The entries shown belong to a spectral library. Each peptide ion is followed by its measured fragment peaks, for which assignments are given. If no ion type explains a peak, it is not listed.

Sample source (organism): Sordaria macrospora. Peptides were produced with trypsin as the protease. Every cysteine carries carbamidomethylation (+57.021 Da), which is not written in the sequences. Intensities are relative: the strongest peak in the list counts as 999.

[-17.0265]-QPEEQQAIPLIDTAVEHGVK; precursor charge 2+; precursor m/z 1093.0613
1. m/z 240.098 intensidad 27 internal EQ-18
2. m/z 241.081 intensidad 38 internal EE-18
3. m/z 257.124 intensidad 27 internal QQ
4. m/z 258.109 intensidad 18 internal EQ
5. m/z 259.092 intensidad 66 internal EE
6. m/z 303.202 intensidad 17 y3
7. m/z 328.161 intensidad 18 internal QQA
8. m/z 338.133 intensidad 50 b3
9. m/z 369.141 intensidad 66 internal EEQ-18
10. m/z 387.151 intensidad 38 internal EEQ
11. m/z 440.259 intensidad 58 y4
12. m/z 467.177 intensidad 88 b4
13. m/z 484.206 intensidad 40 internal PEEQ
14. m/z 569.304 intensidad 52 y5
15. m/z 577.228 intensidad 39 b5-18
16. m/z 595.235 intensidad 141 b5
17. m/z 668.370 intensidad 32 y6
18. m/z 705.285 intensidad 34 b6-18
19. m/z 723.294 intensidad 271 b6
20. m/z 739.406 intensidad 18 y7
21. m/z 776.321 intensidad 29 b7-18
22. m/z 777.309 intensidad 86 b7-17
23. m/z 794.331 intensidad 646 b7
24. m/z 840.454 intensidad 100 y8
25. m/z 955.482 intensidad 108 y9
26. m/z 1068.561 intensidad 50 y10
27. m/z 1260.686 intensidad 48 y12-18
28. m/z 1278.701 intensidad 999 y12
29. m/z 1391.790 intensidad 126 y13
30. m/z 1462.824 intensidad 102 y14
Est. probability: 99%

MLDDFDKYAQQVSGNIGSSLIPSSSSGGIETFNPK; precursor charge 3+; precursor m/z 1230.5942
1. m/z 259.104 intensidad 15 internal SGN
2. m/z 358.210 intensidad 16 y3
3. m/z 372.188 intensidad 16 internal QVSG
4. m/z 606.327 intensidad 29 y5
5. m/z 735.366 intensidad 43 y6
6. m/z 737.275 intensidad 14 b6
7. m/z 865.375 intensidad 20 b7
8. m/z 962.493 intensidad 53 y9
9. m/z 1010.436 intensidad 12 b8-18
10. m/z 1011.448 intensidad 13 b8-18 iso1
11. m/z 1028.440 intensidad 48 b8
12. m/z 1049.525 intensidad 25 y10
13. m/z 1099.476 intensidad 47 b9
14. m/z 1136.547 intensidad 44 y11
15. m/z 1223.593 intensidad 50 y12
16. m/z 1227.537 intensidad 27 b10
17. m/z 1310.625 intensidad 23 y13
18. m/z 1311.617 intensidad 24 y13 iso1
19. m/z 1355.599 intensidad 32 b11
20. m/z 1389.664 intensidad 47 y14-18
21. m/z 1407.674 intensidad 999 y14
22. m/z 1437.638 intensidad 17 b12-17
23. m/z 1454.661 intensidad 90 b12
24. m/z 1520.757 intensidad 90 y15
25. m/z 1541.700 intensidad 13 b13
26. m/z 1542.693 intensidad 19 b13 iso1
27. m/z 1633.844 intensidad 13 y16
28. m/z 1712.759 intensidad 22 b15
29. m/z 1825.839 intensidad 91 b16
30. m/z 1864.931 intensidad 16 y19
31. m/z 2283.092 intensidad 20 b21
Est. probability: 99%

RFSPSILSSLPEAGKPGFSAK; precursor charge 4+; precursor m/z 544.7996
1. m/z 175.071 intensidad 10 internal SS
2. m/z 186.124 intensidad 32 internal GK
3. m/z 199.107 intensidad 121 internal PE-28
4. m/z 201.124 intensidad 44 y2-17
5. m/z 227.102 intensidad 181 internal PE
6. m/z 288.154 intensidad 27 b5^2
7. m/z 298.139 intensidad 95 internal PEA
8. m/z 304.175 intensidad 16 b2
9. m/z 355.160 intensidad 12 internal PEAG
10. m/z 391.207 intensidad 70 b3
11. m/z 483.256 intensidad 80 internal PEAGK
12. m/z 509.266 intensidad 14 y5
13. m/z 536.294 intensidad 10 b10-17^2
14. m/z 547.300 intensidad 61 a5
15. m/z 557.281 intensidad 286 b5-18
16. m/z 575.293 intensidad 597 b5
17. m/z 588.314 intensidad 23 y6-18
18. m/z 606.324 intensidad 460 y6
19. m/z 644.850 intensidad 15 y13^2
20. m/z 660.381 intensidad 418 a6
21. m/z 670.362 intensidad 14 b6-18
22. m/z 688.376 intensidad 931 b6
23. m/z 734.410 intensidad 25 y7
24. m/z 791.441 intensidad 155 y8
25. m/z 801.456 intensidad 71 b7
26. m/z 862.477 intensidad 280 y9
27. m/z 870.468 intensidad 11 b8-18
28. m/z 957.511 intensidad 88 b9-18
29. m/z 973.516 intensidad 18 y10-18
30. m/z 974.498 intensidad 18 y10-17
31. m/z 975.516 intensidad 45 b9
32. m/z 991.521 intensidad 144 y10
33. m/z 1070.558 intensidad 24 y11-18
34. m/z 1088.571 intensidad 999 y11
35. m/z 1201.665 intensidad 20 y12
Est. probability: 99%

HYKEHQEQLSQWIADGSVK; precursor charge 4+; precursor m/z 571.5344
1. m/z 159.089 intensidad 707 W immonium
2. m/z 246.182 intensidad 69 y2
3. m/z 273.134 intensidad 75 a2
4. m/z 301.130 intensidad 127 b2
5. m/z 331.124 intensidad 31 internal ADGS
6. m/z 333.214 intensidad 15 y3
7. m/z 372.225 intensidad 18 y4-18
8. m/z 390.234 intensidad 206 y4
9. m/z 505.263 intensidad 142 y5
10. m/z 541.244 intensidad 16 b4-17
11. m/z 558.282 intensidad 43 y6-18
12. m/z 576.298 intensidad 999 y6
13. m/z 588.781 intensidad 26 b9-17^2
14. m/z 632.297 intensidad 14 b10-17^2
15. m/z 689.385 intensidad 369 y7
16. m/z 695.321 intensidad 19 b5
17. m/z 704.838 intensidad 111 b11^2
18. m/z 797.871 intensidad 20 b12^2
19. m/z 875.464 intensidad 208 y8
20. m/z 952.418 intensidad 25 b7
21. m/z 1080.490 intensidad 145 b8
22. m/z 1193.568 intensidad 60 b9
23. m/z 1262.582 intensidad 45 b10-18
24. m/z 1280.585 intensidad 41 b10
25. m/z 1391.646 intensidad 88 b11-17
Est. probability: 99%

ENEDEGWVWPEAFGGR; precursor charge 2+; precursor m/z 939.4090
1. m/z 159.091 intensidad 42 W immonium
2. m/z 175.119 intensidad 23 y1
3. m/z 226.081 intensidad 60 b2-18
4. m/z 227.065 intensidad 28 b2-17
5. m/z 244.089 intensidad 49 b2
6. m/z 245.076 intensidad 47 internal ED
7. m/z 289.161 intensidad 80 y3
8. m/z 298.139 intensidad 17 internal PEA
9. m/z 302.097 intensidad 36 internal DEG
10. m/z 355.125 intensidad 46 b3-18
11. m/z 356.109 intensidad 25 b3-17
12. m/z 359.121 intensidad 15 internal NED
13. m/z 373.141 intensidad 32 b3
14. m/z 436.229 intensidad 80 y4
15. m/z 470.152 intensidad 66 b4-18
16. m/z 471.135 intensidad 19 b4-17
17. m/z 488.167 intensidad 42 b4
18. m/z 507.267 intensidad 118 y5
19. m/z 599.198 intensidad 50 b5-18
20. m/z 617.209 intensidad 26 b5
21. m/z 636.311 intensidad 34 y6
22. m/z 656.215 intensidad 61 b6-18
23. m/z 657.205 intensidad 18 b6-17
24. m/z 674.229 intensidad 25 b6
25. m/z 716.339 intensidad 39 y7-17
26. m/z 733.362 intensidad 965 y7
27. m/z 832.308 intensidad 25 a7
28. m/z 842.296 intensidad 49 b7-18
29. m/z 843.274 intensidad 43 b7-17
30. m/z 860.301 intensidad 52 b7
31. m/z 901.432 intensidad 26 y8-18
32. m/z 902.418 intensidad 34 y8-17
33. m/z 919.444 intensidad 999 y8
34. m/z 941.362 intensidad 28 b8-18
35. m/z 942.351 intensidad 33 b8-17
36. m/z 959.375 intensidad 54 b8
37. m/z 1018.514 intensidad 601 y9
38. m/z 1127.449 intensidad 21 b9-18
39. m/z 1145.456 intensidad 24 b9
40. m/z 1204.594 intensidad 167 y10
41. m/z 1261.607 intensidad 333 y11
42. m/z 1390.656 intensidad 91 y12
43. m/z 1505.681 intensidad 91 y13
44. m/z 1634.717 intensidad 19 y14
Est. probability: 99%